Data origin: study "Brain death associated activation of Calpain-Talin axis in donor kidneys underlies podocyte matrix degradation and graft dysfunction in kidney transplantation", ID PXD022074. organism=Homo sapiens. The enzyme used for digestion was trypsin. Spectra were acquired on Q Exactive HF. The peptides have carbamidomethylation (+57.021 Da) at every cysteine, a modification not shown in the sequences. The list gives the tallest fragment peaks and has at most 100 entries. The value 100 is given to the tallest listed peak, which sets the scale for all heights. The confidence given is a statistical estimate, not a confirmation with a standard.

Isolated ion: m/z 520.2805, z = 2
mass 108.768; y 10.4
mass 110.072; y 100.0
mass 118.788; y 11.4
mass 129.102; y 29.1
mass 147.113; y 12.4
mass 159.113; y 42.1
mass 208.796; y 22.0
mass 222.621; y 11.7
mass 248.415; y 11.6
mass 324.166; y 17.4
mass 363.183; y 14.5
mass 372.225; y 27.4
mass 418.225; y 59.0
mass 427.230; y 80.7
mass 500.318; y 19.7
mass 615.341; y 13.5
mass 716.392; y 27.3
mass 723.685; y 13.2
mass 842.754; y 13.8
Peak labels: imm. H at 110.072, y1-H2O at 129.102, y1 at 147.113, a2 at 159.113, b3 at 324.166, y4 at 372.225, y8-H2O++ at 418.225, y8++ at 427.230, y5 at 500.318, y6 at 615.341, y7 at 716.392
What it could be:
1) SVHTDKPGAK: 0.99
Calculated mass: 1038.5458 Da; Precursor mass error: +0.6 ppm; Backbone bonds with an ion: 6 of 9; Protein match: Protein mono-ADP-ribosyltransferase PARP14 (PARP14, Q460N5); Taxon: Homo sapiens; Neutral mass: 1038.546 Da